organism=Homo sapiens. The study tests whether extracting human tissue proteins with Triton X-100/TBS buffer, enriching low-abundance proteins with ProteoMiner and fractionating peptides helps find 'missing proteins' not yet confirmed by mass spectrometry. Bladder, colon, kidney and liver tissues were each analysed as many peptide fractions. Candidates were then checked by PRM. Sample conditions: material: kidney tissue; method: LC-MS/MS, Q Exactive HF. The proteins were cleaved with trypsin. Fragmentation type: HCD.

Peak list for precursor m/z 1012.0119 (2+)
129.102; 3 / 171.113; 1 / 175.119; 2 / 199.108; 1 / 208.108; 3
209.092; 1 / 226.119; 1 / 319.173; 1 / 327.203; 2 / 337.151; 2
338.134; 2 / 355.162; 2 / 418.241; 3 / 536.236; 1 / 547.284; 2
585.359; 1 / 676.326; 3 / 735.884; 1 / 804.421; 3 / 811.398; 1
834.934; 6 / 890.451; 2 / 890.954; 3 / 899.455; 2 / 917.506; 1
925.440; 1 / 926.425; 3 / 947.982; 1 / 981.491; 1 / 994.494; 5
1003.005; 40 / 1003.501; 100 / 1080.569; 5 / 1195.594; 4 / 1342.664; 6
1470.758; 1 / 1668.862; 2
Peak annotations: y1 (175.12), y3 (319.17), y4 (418.24), y5 (547.28), y6 (676.33), y7 (804.42), y8 (917.51), y9 (1080.57), y10 (1195.59), y11 (1342.66), y12 (1470.76), y12^2+ (735.88), y14 (1668.86), y14^2+ (834.93), y15^2+ (899.46), y16^2+ (947.98), b2 (226.12), b3 (355.16), y15-18^2+ (890.45), b2-18 (208.11), b2-17 (209.09), b3-18 (337.15), b3-17 (338.13), b5-17 (536.24), b7-17 (811.40), b8-18 (925.44), b8-17 (926.43), precursor-18^2+ (1003.01), precursor-17^2+ (1003.50), internal-PT-28 (171.11), internal-PT (199.11), internal-PTK (327.20), y15-18^2+ isotope (890.95)
Sequence: QPEPTKFDYLKEEVGSR
Reliability: 0.99
Other possibilities: none found
Modified residues: none; Chemical formula: C90H139N23O30; Monoisotopic mass: 2022.0058 Da; Mass error: +1.7 ppm; Intensity explained: 95%; Bonds covered: 14 of 16; Precursor neutral mass: 2022.009 Da; Residues whose order the peaks leave open: P4-T5, G15-S16